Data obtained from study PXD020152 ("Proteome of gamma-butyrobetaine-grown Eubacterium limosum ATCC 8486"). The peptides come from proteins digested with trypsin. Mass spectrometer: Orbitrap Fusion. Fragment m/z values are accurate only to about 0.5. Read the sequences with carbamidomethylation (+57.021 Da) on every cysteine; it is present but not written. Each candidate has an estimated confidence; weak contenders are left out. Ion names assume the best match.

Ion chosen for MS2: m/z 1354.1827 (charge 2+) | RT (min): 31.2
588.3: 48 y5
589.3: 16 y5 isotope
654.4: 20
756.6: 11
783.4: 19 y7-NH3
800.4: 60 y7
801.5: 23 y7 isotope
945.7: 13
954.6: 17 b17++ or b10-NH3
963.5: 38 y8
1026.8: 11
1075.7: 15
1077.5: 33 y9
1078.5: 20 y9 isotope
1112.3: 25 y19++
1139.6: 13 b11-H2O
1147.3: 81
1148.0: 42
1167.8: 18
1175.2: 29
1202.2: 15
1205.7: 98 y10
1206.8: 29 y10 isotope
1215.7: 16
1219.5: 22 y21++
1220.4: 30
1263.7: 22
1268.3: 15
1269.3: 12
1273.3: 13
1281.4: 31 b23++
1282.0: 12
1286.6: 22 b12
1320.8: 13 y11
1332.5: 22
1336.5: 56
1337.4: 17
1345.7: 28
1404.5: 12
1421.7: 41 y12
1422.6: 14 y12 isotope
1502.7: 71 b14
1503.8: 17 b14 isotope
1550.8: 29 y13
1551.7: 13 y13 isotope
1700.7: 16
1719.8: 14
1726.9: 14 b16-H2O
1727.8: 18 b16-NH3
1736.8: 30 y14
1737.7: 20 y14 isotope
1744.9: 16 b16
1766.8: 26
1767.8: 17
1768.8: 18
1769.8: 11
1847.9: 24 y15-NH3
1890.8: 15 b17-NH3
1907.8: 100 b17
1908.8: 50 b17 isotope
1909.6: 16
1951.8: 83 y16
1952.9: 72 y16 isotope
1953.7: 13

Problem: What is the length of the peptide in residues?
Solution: 24 amino acid residues.

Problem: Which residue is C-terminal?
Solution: K = lysine.

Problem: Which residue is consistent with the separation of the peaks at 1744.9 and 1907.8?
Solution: The difference is 162.9, which corresponds to tyrosine (Y), residue mass 163.1.

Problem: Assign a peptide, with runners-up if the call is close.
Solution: LGVSQTAVSQWETDKNYPDINTIK
Probability: 99%
Other possibilities: none in contention

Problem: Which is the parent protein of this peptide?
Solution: XRE family transcriptional regulator (B2M23_19735, A0AAC9W501), residues 22 to 45.

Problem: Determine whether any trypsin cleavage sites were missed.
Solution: 1 (after K15).

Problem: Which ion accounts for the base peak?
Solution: The peak at m/z 1907.8 comes from b17, that is, the first 17 residues (LGVSQTAVSQWETDKNY), charge 1+.

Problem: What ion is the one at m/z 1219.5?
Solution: Ion: y21++. m/z: 1219.5. Corresponds to the last 21 residues (SQTAVSQWETDKNYPDINTIK), charge 2+.